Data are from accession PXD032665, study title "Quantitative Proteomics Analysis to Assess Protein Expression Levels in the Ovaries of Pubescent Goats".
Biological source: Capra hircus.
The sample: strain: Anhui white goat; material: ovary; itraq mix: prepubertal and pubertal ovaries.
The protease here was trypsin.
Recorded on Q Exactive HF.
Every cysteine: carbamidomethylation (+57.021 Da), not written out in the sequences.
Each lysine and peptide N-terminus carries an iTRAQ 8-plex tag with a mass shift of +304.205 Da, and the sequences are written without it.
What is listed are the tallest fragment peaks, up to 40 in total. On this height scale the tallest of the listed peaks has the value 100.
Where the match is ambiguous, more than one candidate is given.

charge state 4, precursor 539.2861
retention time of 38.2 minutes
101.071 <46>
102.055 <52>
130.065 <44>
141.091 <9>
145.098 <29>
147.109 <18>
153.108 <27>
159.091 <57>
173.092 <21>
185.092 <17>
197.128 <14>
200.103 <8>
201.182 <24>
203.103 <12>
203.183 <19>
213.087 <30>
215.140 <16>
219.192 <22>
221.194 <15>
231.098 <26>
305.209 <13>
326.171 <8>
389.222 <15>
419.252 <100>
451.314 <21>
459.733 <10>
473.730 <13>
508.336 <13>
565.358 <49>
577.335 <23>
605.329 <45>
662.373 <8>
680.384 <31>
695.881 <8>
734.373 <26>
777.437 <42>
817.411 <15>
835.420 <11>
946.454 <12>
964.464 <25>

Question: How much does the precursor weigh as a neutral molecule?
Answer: 2153.115 Da, calculated as (m/z − 1.00728) × 4.

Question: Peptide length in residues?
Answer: 14 residues.

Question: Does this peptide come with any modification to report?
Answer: No, none.

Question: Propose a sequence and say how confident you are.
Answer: NWETEITAQPDGGK, almost certain, 99%

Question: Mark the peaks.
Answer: 101.071 -> imm. Q, 102.055 -> imm. E, 159.091 -> imm. W, 173.092 -> internal TA, 185.092 -> internal PD-CO, 197.128 -> internal IT-H2O, 200.103 -> internal AQ, 203.103 -> internal ET-CO, 213.087 -> internal PD, 215.140 -> internal IT, 231.098 -> internal ET, 305.209 -> intact tag, 389.222 -> y5²⁺, 419.252 -> b1, 451.314 -> y1, 508.336 -> y2, 565.358 -> y3, 577.335 -> a2, 605.329 -> b2, 662.373 -> y4-H2O, 680.384 -> y4, 734.373 -> b3, 777.437 -> y5, 817.411 -> b4-H2O, 835.420 -> b4, 946.454 -> b5-H2O, 964.464 -> b5

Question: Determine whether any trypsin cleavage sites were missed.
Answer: Zero.